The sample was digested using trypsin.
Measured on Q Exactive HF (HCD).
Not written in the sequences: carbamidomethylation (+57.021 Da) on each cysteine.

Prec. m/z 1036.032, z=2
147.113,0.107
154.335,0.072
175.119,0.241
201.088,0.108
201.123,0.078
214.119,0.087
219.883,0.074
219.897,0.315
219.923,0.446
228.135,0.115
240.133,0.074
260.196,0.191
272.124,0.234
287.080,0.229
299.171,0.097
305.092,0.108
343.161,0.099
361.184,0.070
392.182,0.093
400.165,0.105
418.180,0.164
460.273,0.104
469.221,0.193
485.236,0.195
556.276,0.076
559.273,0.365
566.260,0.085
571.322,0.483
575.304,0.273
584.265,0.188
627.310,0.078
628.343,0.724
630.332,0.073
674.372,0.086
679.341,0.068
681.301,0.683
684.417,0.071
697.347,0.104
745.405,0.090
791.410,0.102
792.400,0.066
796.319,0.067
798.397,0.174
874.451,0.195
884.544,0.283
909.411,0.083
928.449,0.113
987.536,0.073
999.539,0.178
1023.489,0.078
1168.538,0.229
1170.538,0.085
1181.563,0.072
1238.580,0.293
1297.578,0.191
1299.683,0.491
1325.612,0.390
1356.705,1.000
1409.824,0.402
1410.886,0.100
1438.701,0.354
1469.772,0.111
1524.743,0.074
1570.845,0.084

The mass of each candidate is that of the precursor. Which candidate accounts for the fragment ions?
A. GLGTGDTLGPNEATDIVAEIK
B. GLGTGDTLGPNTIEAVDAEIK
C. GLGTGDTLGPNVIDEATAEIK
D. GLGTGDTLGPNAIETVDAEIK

B, GLGTGDTLGPNTIEAVDAEIK. Ion matches (b and y): 8 for A, 13 for B, 8 for C and 10 for D.

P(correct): 99%
Peak assignments: [(147.113, "y1+"), (228.135, "b3+"), (260.196, "y2+"), (460.273, "y4+"), (575.304, "y5+"), (584.265, "b7-H2O+"), (674.372, "y6+"), (697.347, "b8-H2O+"), (745.405, "y7+"), (874.451, "y8+"), (987.536, "y9+"), (1299.683, "y12+"), (1356.705, "y13+"), (1469.772, "y14+"), (1570.845, "y15+")]